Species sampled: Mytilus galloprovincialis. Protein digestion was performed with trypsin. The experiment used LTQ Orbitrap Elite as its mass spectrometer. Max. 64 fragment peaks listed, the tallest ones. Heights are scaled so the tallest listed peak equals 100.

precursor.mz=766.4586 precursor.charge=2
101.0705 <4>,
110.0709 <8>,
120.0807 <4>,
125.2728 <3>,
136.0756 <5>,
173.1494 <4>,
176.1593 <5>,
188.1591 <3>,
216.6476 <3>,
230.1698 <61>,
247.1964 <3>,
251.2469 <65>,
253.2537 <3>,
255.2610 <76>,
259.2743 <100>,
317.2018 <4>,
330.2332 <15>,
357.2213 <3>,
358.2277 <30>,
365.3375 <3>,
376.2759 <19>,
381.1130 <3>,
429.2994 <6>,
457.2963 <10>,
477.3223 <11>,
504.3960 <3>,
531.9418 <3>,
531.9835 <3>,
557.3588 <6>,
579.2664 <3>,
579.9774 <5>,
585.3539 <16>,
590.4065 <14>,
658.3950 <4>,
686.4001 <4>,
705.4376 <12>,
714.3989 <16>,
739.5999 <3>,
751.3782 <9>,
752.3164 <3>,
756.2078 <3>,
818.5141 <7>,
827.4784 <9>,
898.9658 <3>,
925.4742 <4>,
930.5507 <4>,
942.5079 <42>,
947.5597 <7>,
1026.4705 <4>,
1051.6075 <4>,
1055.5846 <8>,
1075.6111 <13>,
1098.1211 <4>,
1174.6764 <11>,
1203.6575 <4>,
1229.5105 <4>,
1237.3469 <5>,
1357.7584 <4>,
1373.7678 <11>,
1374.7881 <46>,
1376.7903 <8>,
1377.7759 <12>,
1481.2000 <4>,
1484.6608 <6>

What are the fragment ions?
{"tag ion": 230.17, "b6": 942.51, "b1": 358.23, "y1": 376.28, "b4": 714.40, "b3": 585.35, "a1": 330.23, "y3": 590.41, "y7": 1075.61, "y4": 705.44, "y2": 477.32, "y8": 1174.68, "b2": 457.30, "b5": 827.48, "b7": 1055.58, "y6": 947.56, "y5": 818.51, "a3": 557.36, "a2": 429.30, "imm(Q)": 101.07, "a4": 686.40, "b6-NH3": 925.47}

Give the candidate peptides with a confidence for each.
* (+229.16)-QVQELDLTK(+229.16) (99%)

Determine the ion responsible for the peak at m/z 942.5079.
Ion: b6. m/z: 942.5079. Corresponds to the first 6 residues (QVQELD), charge 1+.

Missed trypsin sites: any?
The peptide contains none.

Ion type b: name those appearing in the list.
b1, b2, b3, b4, b5, b6 and b7.